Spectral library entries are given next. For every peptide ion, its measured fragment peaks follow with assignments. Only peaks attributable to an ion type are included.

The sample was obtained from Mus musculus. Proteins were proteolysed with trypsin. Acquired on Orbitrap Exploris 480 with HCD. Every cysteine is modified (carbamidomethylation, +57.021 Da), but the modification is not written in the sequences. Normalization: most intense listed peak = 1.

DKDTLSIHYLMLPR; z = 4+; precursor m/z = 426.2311
929.506 / 0.13 y7
912.474 / 0.04 y7-NH3
910.466 / 0.07 b8
792.444 / 0.35 y6
629.380 / 0.29 y5
593.809 / 0.17 b10^2
584.804 / 0.05 b10-H2O^2
565.314 / 0.24 y9^2
537.266 / 0.31 b9^2
528.262 / 0.08 b9-H2O^2
516.295 / 0.20 y4
501.247 / 0.07 SIHY internal
465.255 / 0.46 y7^2
460.204 / 0.36 b4
455.734 / 0.27 b8^2
446.728 / 0.04 b8-H2O^2
442.190 / 0.15 b4-H2O
414.214 / 0.05 IHY internal
385.257 / 0.20 y3
359.157 / 0.09 b3
338.183 / 0.16 SIH internal
320.171 / 0.06 SIH-H2O internal
301.129 / 0.08 HY internal
272.172 / 1.00 y2
255.145 / 0.10 y2-NH3
254.160 / 0.04 y2-H2O
244.129 / 0.06 b2
226.119 / 0.07 b2-H2O
175.119 / 0.36 y1
136.589 / 0.09 y2^2
136.076 / 0.19 imm Y
110.071 / 0.43 imm H
Assignment confidence: 98%